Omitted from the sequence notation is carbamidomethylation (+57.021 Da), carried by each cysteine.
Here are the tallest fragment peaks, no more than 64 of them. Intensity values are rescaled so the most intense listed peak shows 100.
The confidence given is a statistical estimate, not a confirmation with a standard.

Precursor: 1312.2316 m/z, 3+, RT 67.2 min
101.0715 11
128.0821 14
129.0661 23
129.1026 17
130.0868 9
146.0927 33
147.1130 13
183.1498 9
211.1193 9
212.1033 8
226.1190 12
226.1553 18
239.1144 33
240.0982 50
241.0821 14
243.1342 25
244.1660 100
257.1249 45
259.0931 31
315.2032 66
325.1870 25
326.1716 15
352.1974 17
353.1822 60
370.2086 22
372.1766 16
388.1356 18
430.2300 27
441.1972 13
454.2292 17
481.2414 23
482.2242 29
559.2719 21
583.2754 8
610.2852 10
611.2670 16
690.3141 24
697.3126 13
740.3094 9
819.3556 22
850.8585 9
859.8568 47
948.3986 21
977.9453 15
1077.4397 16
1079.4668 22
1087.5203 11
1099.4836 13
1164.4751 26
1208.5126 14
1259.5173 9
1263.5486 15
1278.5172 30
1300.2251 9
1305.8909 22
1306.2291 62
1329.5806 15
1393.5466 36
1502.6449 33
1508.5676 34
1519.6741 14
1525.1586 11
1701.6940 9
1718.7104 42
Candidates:
#1 QQLEEEEENFSRPQIDENPLDDNSEEEMEDAPK isolated at M+1 (prob. 0.90)
Mods: none
Formula: C161H245N43O70S
Intensity explained: 88%
Protein match: DnaJ homolog subfamily C member 21 (DNAJC21, Q5F1R6)
Order not shown by the fragments: E4-F10, S11-R12, P13-N18, P19-L20
Annotation: 101.0715 (a1+) | 129.1026 (y1-H2O+) | 130.0868 (y1-NH3+) | 147.1130 (y1+) | 212.1033 (internal NP) | 226.1190 (internal PQ) | 226.1553 (y2-H2O+) | 239.1144 (b2-H2O+) | 240.0982 (b2-NH3+) | 241.0821 (internal EE-H2O) | 243.1342 (internal LE) | 244.1660 (y2+) | 257.1249 (b2+) | 259.0931 (internal EE) | 315.2032 (y3+) | 325.1870 (internal NPL) | 326.1716 (internal PLD) | 352.1974 (b3-H2O+) | 353.1822 (b3-NH3+) | 370.2086 (b3+) | 372.1766 (internal LEE) | 388.1356 (internal EEE) | 430.2300 (y4+) | 441.1972 (internal PLDD) | 454.2292 (internal PQID) | 481.2414 (b4-H2O+) | 482.2242 (b4-NH3+) | 559.2719 (y5+) | 583.2754 (internal PQIDE) | 610.2852 (b5-H2O+) | 611.2670 (b5-NH3+) | 690.3141 (y6+) | 697.3126 (internal PQIDEN) | 740.3094 (b6-NH3+) | 819.3556 (y7+) | 850.8585 (y15-H2O++) | 859.8568 (y15++) | 948.3986 (y8+) | 977.9453 (b16-H2O++) | 1077.4397 (y9+) | 1099.4836 (b18-H2O++) | 1164.4751 (y10+) | 1259.5173 (b10-NH3+) | 1278.5172 (y11+) | 1305.8909 (precursor-H2O+++) | 1306.2291 (precursor-NH3+++) | 1329.5806 (y23++) | 1393.5466 (y12+) | 1502.6449 (b12-NH3+) | 1508.5676 (y13+) | 1519.6741 (b12+) | 1701.6940 (y15-NH3+) | 1718.7104 (y15+)

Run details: The sample was taken from Homo sapiens. Conditions of this sample: material: bladder tissue; method: LC-MS/MS, Q Exactive HF. Digested with trypsin. Ion dissociation was performed by HCD.